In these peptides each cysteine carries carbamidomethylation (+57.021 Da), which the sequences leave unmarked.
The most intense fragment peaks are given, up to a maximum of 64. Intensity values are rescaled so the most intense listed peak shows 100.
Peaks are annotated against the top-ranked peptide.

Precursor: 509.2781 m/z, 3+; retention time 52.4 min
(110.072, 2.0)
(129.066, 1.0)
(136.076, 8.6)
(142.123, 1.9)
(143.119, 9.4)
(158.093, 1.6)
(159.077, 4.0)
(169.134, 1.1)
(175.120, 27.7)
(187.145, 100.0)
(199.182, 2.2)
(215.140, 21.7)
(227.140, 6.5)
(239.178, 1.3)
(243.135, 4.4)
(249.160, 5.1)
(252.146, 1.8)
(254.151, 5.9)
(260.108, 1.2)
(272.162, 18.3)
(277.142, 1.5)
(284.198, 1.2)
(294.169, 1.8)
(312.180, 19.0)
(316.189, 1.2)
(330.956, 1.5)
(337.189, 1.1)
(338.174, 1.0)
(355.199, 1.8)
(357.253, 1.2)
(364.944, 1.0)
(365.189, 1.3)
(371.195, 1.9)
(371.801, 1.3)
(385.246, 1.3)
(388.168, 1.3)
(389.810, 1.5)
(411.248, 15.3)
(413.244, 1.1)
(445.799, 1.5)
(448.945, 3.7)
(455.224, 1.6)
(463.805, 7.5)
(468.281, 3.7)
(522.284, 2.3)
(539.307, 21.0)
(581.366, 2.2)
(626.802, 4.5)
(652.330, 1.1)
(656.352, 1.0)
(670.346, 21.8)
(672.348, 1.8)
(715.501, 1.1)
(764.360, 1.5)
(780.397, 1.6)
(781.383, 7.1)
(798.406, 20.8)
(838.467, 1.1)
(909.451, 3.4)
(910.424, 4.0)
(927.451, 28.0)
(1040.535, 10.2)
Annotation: y1 +R 175.120; y2 +H 312.180; y3 +V 411.248; y4 +Q 539.307; y5 +M 670.346; y6 +Q 798.406; y7 +E 927.451; y8 +L 1040.535; y11^2+ +TGL 656.352; b2 +TL 215.140; b3 +T 316.189; y1-17 158.093; y2-18 294.169; y4-17 522.284; y6-17 781.383; y7-17 910.424; y7-18^2+ 455.224; b4-18 355.199; b5-18 468.281; b6-18 581.366; b8-18 838.467; a2 187.145; TG internal 159.077; LE internal 243.135; LTG-18 internal 254.151; QM internal 260.108; LTG internal 272.162; GLL internal 284.198; LEQ internal 371.195; LTGL internal 385.246; QMQ internal 388.168; GLLE internal 413.244; immonium H 110.072
Candidate peptides:
1) TLTGLLEQMQVHR	secure
Modifications: none; Molecular formula: C65H112N20O20S; Bonds covered: 10 of 12; Species: Homo sapiens; Measured neutral mass: 1524.812 Da; Order not shown by the fragments: T1-L2, G4-L5

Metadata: The sample was prepared from Homo sapiens. Precursor fragmentation: HCD.